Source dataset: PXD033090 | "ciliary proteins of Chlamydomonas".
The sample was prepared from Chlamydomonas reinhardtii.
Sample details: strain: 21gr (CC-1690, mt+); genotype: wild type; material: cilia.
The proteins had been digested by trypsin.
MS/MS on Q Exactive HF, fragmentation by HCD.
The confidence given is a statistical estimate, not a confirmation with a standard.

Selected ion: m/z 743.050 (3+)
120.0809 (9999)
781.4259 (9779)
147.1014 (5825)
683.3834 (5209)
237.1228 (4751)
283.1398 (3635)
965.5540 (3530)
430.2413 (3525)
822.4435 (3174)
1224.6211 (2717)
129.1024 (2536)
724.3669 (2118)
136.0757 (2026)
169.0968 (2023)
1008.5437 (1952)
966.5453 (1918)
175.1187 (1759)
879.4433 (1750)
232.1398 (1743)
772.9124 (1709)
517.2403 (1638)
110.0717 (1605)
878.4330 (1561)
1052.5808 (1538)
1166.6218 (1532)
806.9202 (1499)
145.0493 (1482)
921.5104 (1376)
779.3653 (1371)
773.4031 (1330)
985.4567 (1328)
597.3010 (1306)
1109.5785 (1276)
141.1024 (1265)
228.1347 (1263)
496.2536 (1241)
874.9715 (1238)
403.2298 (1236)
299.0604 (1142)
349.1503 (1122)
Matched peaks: 175.12 = y1; 430.24 = y4; 683.38 = y7; 965.55 = y10; 1052.58 = y11; 1166.62 = y12; 781.43 = y16++; 349.15 = b4; 772.91 = y16-NH3++; 822.44 = y17-NH3++; 141.10 = internal PA-CO; 169.10 = internal PA; 228.13 = internal NL; 283.14 = internal PAN; 597.30 = internal PANLNS; 120.08 = F immonium
Best match: SGFGMSVPANLNSPGKPGVPASR
Estimated confidence: 90%
Explained intensity: 53% | Bond coverage: 8 of 22 | Protein match: Uncharacterized protein (CHLRE_12g497000v5, A0A2K3D3I5) | Protein positions: 828-850 | Species: Chlamydomonas reinhardtii | Observed mass: 2226.128 Da | Order taken from the database: S1-G4, M5-V7, P8-L11, P14-K16, P17-V19, P20-S22